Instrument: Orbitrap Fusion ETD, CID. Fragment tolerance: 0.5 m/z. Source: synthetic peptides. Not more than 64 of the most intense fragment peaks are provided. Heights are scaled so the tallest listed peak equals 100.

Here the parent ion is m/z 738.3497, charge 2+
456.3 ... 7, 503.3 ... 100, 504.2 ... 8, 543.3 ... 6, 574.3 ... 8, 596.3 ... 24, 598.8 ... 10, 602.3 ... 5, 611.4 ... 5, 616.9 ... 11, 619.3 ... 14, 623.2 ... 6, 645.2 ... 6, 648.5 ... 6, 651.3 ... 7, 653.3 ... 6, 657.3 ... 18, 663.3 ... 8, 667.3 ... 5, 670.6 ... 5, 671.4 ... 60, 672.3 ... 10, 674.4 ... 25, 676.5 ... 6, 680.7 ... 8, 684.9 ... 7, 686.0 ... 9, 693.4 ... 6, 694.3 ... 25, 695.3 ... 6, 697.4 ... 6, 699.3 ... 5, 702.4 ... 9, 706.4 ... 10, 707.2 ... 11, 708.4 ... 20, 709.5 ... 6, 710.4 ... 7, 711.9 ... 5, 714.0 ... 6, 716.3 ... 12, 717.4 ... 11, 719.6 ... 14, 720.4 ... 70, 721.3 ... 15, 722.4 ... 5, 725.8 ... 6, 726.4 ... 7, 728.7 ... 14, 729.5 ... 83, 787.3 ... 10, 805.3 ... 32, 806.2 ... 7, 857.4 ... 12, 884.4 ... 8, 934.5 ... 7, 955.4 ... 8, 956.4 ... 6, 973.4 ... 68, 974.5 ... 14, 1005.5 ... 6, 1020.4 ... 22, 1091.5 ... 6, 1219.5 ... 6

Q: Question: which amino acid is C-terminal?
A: The residue is serine (S).

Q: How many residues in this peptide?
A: 15 residues long.

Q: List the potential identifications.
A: GAQQAYDAPAPSRGS, probability 99%

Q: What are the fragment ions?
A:
  456.3 b5
  503.3 y5
  504.2 y5 13C
  574.3 y6
  602.3 b6-NH3
  619.3 b6
  653.3 y7-H2O
  657.3 b13²⁺
  671.4 y7
  672.3 y7 13C
  674.4 y13²⁺
  686.0 b14²⁺
  716.3 b7-H2O
  729.5 precursor-H2O²⁺
  787.3 b8-H2O
  805.3 b8
  806.2 b8 13C
  857.4 y9
  884.4 b9-H2O
  955.4 b10-H2O
  973.4 b10
  974.5 b10 13C
  1020.4 y10
  1091.5 y11
  1219.5 y12